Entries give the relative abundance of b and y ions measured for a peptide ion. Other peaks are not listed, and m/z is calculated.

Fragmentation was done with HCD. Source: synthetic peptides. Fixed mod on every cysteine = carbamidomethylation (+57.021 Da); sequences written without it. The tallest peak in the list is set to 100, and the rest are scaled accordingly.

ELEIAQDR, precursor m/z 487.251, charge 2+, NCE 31
175.119|25.0 [y1],
243.134|27.8 [b2],
245.124|4.7 [y4++],
290.146|11.5 [y2],
301.666|3.2 [y5++],
372.177|7.4 [b3],
418.204|29.8 [y3],
485.261|1.5 [b4],
489.242|100.0 [y4],
556.298|0.4 [b5],
602.326|54.6 [y5],
731.368|54.0 [y6],
844.452|2.7 [y7]

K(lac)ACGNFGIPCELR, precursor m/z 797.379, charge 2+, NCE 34
175.119|73.8 [y1],
272.160|82.0 [b2],
288.203|88.0 [y2],
417.246|15.5 [y3],
432.191|1.3 [b3],
489.213|100.0 [b4],
710.323|2.9 [b12++],
807.345|15.0 [b7],
844.435|37.6 [y7],
1162.567|62.1 [y10],
1419.640|28.8 [b12]

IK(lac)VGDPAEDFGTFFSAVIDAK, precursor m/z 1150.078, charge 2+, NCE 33
147.113|36.8 [y1],
218.150|19.3 [y2],
314.207|100.0 [b2],
333.177|10.4 [y3],
413.276|18.5 [b3],
446.261|22.4 [y4],
703.398|15.0 [y7],
850.467|10.1 [y8],
1155.604|11.6 [y11],
1302.673|11.7 [y12],
1714.832|20.3 [y16]

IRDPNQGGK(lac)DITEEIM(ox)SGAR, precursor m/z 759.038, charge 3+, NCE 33
175.119|21.4 [y1],
246.156|4.9 [y2],
269.126|1.6 [y5++],
270.192|15.4 [b2],
298.661|2.7 [b5++],
303.178|11.7 [y3],
325.668|3.4 [y6++],
385.219|31.2 [b3],
390.210|34.6 [y4],
454.711|1.9 [y8++],
482.272|2.4 [b4],
505.235|1.2 [y9++],
519.770|7.8 [b9++],
537.245|36.6 [y5],
577.283|23.6 [b10++],
596.315|27.5 [b5],
619.290|1.6 [y11++],
633.826|3.5 [b11++],
650.329|34.4 [y6],
684.349|6.7 [b12++],
724.374|45.3 [b6],
748.871|4.2 [b13++],
779.372|43.9 [y7],
781.395|21.5 [b7],
838.417|34.8 [b8],
908.414|53.3 [y8],
1009.462|82.9 [y9],
1038.533|26.1 [b9],
1122.546|14.2 [y10],
1153.560|100.0 [b10],
1237.573|22.9 [y11],
1266.644|15.3 [b11],
1367.691|3.2 [b12],
1496.734|3.1 [b13],
1551.732|2.1 [y14],
1625.777|3.8 [b14]

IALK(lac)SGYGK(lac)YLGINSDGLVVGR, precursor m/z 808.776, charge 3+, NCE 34
175.119|88.0 [y1],
185.128|19.7 [b2],
232.140|38.0 [y2],
331.209|25.8 [y3],
430.277|27.8 [y4],
531.795|11.7 [b9++],
600.383|69.3 [y6],
642.382|19.9 [b6],
715.410|19.9 [y7],
802.442|40.3 [y8],
805.445|13.5 [b7],
916.485|93.9 [y9],
1029.569|28.7 [y10],
1062.583|17.5 [b9],
1086.590|100.0 [y11],
1199.674|31.6 [y12]

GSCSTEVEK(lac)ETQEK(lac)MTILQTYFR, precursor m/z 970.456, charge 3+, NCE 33
175.119|48.6 [y1],
243.129|5.1 [y3++],
305.091|7.2 [b3],
322.187|14.8 [y2],
485.251|19.6 [y3],
586.298|29.2 [y4],
714.357|50.7 [y5],
827.441|100.0 [y6],
940.525|31.3 [y7],
1041.573|78.7 [y8],
1050.441|9.0 [b9],
1172.613|58.9 [y9],
1372.729|19.9 [y10],
1501.772|11.0 [y11]

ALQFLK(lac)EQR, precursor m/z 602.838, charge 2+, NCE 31
185.128|61.4 [b2],
303.178|36.9 [y2],
313.187|53.2 [b3],
316.672|4.1 [y4++],
373.214|12.5 [y5++],
432.220|47.8 [y3],
446.748|2.1 [y6++],
451.753|0.3 [b7++],
460.255|9.2 [b4],
510.777|2.4 [y7++],
573.340|2.7 [b5],
632.336|66.4 [y4],
745.420|55.9 [y5],
773.456|1.8 [b6],
892.489|100.0 [y6],
902.498|0.3 [b7],
1020.547|32.4 [y7],
1030.557|1.1 [b8]

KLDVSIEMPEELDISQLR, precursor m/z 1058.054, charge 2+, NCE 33
175.119|29.8 [y1],
242.186|6.3 [b2],
288.203|5.6 [y2],
357.213|15.6 [b3],
456.282|11.8 [b4],
503.294|10.8 [y4],
543.314|3.9 [b5],
616.378|32.3 [y5],
656.398|4.4 [b6],
731.405|5.6 [y6],
750.369|6.6 [b13++],
785.440|9.3 [b7],
844.489|11.0 [y7],
916.481|10.9 [b8],
973.531|8.6 [y8],
1199.627|100.0 [y10],
1330.667|44.2 [y11],
1459.710|44.9 [y12],
1572.794|19.3 [y13],
1659.826|31.3 [y14],
1758.894|6.3 [y15],
1873.921|8.6 [y16]